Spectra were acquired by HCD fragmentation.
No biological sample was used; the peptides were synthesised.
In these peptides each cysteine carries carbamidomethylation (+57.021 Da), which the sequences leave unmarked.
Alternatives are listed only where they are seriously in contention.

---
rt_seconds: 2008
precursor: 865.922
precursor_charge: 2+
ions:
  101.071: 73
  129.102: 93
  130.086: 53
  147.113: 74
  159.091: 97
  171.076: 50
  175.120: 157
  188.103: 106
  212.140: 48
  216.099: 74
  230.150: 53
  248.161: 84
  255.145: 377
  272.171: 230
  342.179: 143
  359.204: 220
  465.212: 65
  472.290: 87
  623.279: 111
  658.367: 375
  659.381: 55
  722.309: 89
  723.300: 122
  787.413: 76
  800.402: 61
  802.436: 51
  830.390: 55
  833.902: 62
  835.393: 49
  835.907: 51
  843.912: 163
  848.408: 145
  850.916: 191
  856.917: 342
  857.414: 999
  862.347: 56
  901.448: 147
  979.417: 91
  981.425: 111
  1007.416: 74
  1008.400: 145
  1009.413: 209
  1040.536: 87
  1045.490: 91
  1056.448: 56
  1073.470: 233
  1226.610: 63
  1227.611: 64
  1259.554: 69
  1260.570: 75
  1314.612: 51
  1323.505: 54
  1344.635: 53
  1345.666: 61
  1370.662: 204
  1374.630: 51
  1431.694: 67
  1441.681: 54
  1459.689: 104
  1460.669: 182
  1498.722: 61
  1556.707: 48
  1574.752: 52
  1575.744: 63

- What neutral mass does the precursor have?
  The value is 1729.829 Da, the product of (m/z − 1.00728) and 2.

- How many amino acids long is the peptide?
  A total of 14 residues.

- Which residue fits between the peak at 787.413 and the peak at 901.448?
  Delta = 114.035; match: asparagine (N) (residue mass 114.043).

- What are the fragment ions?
  175.12: y1 +R
272.17: y2 +P
359.20: y3 +S
472.29: y4 +L
658.37: y5 +W
787.41: y6 +E
901.45: y7 +N
216.10: b2 +NT
830.39: b7
1073.47: b9 +NE
1259.55: b10 +W
1459.69: b12 +LS
1556.71: b13 +P
255.15: y2-NH3
342.18: y3-NH3
1040.54: y8-NH3
1226.61: y9-NH3
1370.66: y11-NH3
1498.72: y12-NH3
800.40: y13-NH3^2+
1056.45: b9-NH3
1441.68: b12-H2O
188.10: a2
856.92: precursor-H2O^2+
857.41: precursor-NH3^2+
101.07: imm(Q)
159.09: imm(W)
1227.61: y9-NH3 isotope

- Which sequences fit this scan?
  {"NTQGSWRNEWLSPR": "confident"}

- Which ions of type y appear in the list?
  y1, y2, y3, y4, y5, y6 and y7.

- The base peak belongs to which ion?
  At m/z 857.414: precursor-NH3^2+, corresponding to the whole peptide after loss of ammonia.

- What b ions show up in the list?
  b2, b7, b9, b10, b12 and b13.

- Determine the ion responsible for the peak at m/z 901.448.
  The m/z 901.448 peak is y7, meaning the last 7 residues (NEWLSPR), charge 1+.